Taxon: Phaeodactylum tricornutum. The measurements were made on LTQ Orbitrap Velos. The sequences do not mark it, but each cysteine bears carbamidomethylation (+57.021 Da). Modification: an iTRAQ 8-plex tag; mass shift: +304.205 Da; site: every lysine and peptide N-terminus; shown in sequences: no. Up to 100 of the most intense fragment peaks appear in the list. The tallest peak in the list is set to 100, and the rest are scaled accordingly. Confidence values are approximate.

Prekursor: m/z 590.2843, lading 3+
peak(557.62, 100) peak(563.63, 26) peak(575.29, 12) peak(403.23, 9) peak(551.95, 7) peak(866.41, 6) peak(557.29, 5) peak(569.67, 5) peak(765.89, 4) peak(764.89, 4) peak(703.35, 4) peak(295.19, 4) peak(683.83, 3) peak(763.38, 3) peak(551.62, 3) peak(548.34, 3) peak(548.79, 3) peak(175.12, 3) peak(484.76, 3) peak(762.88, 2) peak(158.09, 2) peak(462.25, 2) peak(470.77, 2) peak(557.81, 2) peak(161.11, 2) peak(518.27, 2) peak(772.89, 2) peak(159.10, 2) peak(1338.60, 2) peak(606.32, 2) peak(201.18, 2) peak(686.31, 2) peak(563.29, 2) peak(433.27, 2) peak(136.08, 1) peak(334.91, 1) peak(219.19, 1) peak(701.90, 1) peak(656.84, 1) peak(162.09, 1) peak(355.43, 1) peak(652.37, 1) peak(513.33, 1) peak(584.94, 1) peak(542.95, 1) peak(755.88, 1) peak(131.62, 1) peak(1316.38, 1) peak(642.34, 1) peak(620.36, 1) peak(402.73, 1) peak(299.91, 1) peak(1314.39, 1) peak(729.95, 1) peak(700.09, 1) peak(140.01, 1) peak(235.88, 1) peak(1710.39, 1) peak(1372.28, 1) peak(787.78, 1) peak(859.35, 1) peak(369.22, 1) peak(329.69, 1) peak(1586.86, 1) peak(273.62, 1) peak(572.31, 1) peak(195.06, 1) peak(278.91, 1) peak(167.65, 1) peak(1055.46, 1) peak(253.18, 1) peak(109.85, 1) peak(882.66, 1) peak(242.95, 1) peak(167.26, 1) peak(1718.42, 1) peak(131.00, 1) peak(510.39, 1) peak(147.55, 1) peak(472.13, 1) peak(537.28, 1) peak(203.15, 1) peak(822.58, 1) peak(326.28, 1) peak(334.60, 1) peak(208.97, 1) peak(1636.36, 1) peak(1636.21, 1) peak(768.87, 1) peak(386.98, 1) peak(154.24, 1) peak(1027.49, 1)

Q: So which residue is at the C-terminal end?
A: Arginine, written R.

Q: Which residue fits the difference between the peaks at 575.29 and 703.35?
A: The step is 128.06; glutamine (Q) has residue mass 128.06 and matches it.

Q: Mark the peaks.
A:
175.12  y1
518.27  y5
575.29  y6
703.35  y7
866.41  y8
433.27  b1
295.19  b2(2+)
158.09  y1-17
686.31  y7-17
403.23  b4-98(2+)
484.76  b5-98(2+)
548.79  b6-98(2+)
557.62  precursor-98(3+)
136.08  imm(Y)

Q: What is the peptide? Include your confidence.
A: QRFS[+79.9663]YQGGTQGR
Certainty: 99%